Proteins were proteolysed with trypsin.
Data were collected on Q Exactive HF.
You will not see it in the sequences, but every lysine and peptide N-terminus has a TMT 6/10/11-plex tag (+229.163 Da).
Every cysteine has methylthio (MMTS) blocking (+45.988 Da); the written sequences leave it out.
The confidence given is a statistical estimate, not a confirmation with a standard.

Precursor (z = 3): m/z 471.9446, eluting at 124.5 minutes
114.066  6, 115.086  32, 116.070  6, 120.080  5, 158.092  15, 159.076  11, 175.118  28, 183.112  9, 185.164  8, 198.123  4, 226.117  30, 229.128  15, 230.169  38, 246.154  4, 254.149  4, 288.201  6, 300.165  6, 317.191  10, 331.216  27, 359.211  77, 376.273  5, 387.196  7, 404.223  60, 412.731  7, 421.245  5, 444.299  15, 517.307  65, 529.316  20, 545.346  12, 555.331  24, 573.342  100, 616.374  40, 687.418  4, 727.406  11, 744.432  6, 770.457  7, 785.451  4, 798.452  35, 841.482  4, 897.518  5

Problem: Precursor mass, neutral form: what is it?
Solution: In daltons, 1412.812, from (m/z − 1.00728) × 3.

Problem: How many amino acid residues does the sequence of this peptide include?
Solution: The peptide is 11 residues long.

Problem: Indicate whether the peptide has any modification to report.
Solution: Negative.

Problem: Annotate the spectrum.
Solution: 175.118: y1 +R, 246.154: y2 +A, 317.191: y3 +A, 404.223: y4 +S, 517.307: y5 +I, 616.374: y6 +V, 744.432: y7 +Q, 841.482: y8 +P, 421.245: y8^2, 359.211: b1 +E, 573.342: b3 +LT, 798.452: b5 +PQ, 897.518: b6 +V, 158.092: y1-NH3, 229.128: y2-NH3, 300.165: y3-NH3, 387.196: y4-NH3, 727.406: y7-NH3, 412.731: y8-NH3^2, 555.331: b3-H2O, 331.216: a1, 444.299: a2, 545.346: a3, 770.457: a5, 159.076: int(SA), 198.123: int(PQ-CO), 226.117: int(PQ), 230.169: whole tag

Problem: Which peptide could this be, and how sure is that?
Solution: ELTPQVISAAR, high

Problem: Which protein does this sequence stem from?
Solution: Vinculin (Vcl, Q64727, Mus musculus), residues 670 to 680; the same sequence is also encoded elsewhere (other genes: 1).

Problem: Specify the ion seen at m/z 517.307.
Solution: The signal at m/z 517.307 is annotated y5: the last 5 residues (ISAAR), charge 1+.